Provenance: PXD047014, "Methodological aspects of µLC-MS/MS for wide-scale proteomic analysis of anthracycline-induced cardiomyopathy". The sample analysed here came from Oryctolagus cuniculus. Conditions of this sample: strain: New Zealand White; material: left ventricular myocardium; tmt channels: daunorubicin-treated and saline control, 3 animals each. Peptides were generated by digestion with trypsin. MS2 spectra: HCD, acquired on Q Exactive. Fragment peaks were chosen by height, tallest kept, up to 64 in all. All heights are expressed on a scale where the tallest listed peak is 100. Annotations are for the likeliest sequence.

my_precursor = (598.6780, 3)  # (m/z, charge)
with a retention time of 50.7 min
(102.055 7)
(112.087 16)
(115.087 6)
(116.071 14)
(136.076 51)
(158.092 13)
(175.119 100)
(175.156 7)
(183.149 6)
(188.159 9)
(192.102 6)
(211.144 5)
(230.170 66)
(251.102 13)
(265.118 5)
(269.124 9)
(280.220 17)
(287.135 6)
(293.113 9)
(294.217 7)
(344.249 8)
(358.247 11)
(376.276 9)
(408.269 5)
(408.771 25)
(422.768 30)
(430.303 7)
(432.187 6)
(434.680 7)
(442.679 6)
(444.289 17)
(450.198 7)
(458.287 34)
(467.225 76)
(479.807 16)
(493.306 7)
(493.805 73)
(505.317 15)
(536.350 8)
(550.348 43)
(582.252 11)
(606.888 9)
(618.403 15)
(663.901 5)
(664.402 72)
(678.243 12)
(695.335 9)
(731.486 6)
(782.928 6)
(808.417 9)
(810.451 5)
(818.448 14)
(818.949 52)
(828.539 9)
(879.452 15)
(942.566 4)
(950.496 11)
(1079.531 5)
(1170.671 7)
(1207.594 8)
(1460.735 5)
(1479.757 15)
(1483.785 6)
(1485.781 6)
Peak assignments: y1+ 175.119, y3+ 467.225, y4+ 582.252, y5+ 695.335, y6+ 808.417, y7+ 879.452, y8+ 950.496, y9+ 1079.531, y10+ 1207.594, b1++ 294.217, b2++ 358.247, b3++ 422.768, b4++ 458.287, b5++ 493.805, b6++ 550.348, b7++ 606.888, b8++ 664.402, b10++ 810.451, y1-NH3+ 158.092, y2-NH3+ 287.135, y3-NH3+ 450.198, int. YE-CO 265.118, int. YE 293.113, imm(E) 102.055, imm(R-NH3) 112.087, imm(Y) 136.076, whole tag 230.170
Ranking:
#1 [+229.1629]-K[+229.1629]QEAALLDYER (0.99)
Formula: C74[13C]8H134N18[15N]2O24
Matched intensity: 65%
Backbone bonds with an ion: 9 of 10
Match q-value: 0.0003
Organism: Oryctolagus cuniculus
Neutral mass: 1793.012 Da
Order not shown by the fragments: Y9-E10